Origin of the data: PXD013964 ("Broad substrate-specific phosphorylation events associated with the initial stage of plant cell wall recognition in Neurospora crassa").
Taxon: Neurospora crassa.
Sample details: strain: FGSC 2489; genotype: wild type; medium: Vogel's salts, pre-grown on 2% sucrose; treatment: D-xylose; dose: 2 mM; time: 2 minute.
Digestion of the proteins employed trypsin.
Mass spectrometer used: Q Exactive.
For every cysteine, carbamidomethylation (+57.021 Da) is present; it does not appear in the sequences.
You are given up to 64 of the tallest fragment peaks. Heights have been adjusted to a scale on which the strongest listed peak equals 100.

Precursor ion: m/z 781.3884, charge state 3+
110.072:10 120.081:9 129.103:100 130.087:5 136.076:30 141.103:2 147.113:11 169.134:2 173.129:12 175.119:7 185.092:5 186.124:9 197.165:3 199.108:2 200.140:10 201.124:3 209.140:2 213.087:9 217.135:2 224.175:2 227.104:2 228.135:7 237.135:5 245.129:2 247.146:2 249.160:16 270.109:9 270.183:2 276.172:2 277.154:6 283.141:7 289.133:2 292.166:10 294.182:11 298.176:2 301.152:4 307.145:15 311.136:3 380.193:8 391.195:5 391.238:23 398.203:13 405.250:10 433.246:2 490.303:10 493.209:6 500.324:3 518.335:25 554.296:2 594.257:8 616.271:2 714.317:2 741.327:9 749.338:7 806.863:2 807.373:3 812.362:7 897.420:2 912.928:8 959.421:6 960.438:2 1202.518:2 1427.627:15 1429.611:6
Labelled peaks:
129.103 y1-H2O
136.076 Imm-Y
518.335 b4
249.160 a2
1427.627 y12
307.145 y2
398.203 PDGK internal
147.113 y1
405.250 b3
270.109 PDG internal
120.081 Imm-F
741.327 y6
594.257 y5
812.362 y7
493.209 y4
959.421 y8
277.154 b2
130.087 y1-NH3
301.152 DGK internal
500.324 b4-H2O
714.317 y12++
289.133 y2-H2O
616.271 PENQF internal
Suggested sequence: IYKIPDGKPENQFAFTGECK (near certain)
PTMs: only the fixed ones; Elemental formula: C106H160N26O32S; Precursor error: +0.9 ppm; Bonds covered: 11 of 19; Protein match: Inorganic pyrophosphatase (ipp-1, Q6MVH7); Species: Neurospora crassa